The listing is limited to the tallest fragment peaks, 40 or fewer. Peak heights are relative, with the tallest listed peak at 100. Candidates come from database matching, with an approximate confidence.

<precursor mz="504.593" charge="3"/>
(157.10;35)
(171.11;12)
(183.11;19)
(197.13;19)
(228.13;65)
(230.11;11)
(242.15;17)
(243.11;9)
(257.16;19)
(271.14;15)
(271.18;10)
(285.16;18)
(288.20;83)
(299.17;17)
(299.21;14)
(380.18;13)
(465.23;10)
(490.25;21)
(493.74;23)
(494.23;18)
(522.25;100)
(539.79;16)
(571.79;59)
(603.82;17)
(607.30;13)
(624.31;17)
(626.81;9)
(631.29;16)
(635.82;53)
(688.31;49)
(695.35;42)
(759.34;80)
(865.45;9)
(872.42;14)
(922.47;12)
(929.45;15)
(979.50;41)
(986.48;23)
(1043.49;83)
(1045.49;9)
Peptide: AAVGAVGGGIAGHEM[Oxidation]AK 99%
Monoisotopic mass: 1510.7562 Da
Cleavages seen: 11 of 16
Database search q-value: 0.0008
Neutral mass: 1510.757 Da
Residues whose order the peaks leave open: A1-V3, E14-K17
Peak identities: {"157.10": "int VG", "171.11": "int AV", "228.13": "int AVG", "242.15": "b3", "271.14": "int VGGG", "271.18": "a4", "285.16": "int GAVG", "299.17": "b4", "380.18": "y7^2", "465.23": "y9^2", "490.25": "y11-CH4SO^2", "493.74": "y10^2", "494.23": "y4", "522.25": "y11^2", "539.79": "y12-CH4SO^2", "571.79": "y12^2", "603.82": "y14-CH4SO^2", "607.30": "y13^2", "624.31": "y6-CH4SO", "626.81": "y14-H2O^2", "631.29": "y5", "635.82": "y14^2", "688.31": "y6", "695.35": "y7-CH4SO", "759.34": "y7", "865.45": "y9-CH4SO", "872.42": "y8", "922.47": "y10-CH4SO", "929.45": "y9", "979.50": "y11-CH4SO", "986.48": "y10", "1043.49": "y11"}

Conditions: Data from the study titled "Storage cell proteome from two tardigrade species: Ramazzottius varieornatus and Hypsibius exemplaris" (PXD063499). The study covers Ramazzottius varieornatus and Hypsibius exemplaris. Recorded for this sample: material: storage cells; treatment: starved 48 h. Proteins were proteolysed with trypsin. Spectra from Orbitrap Exploris 480, fragmentation method HCD.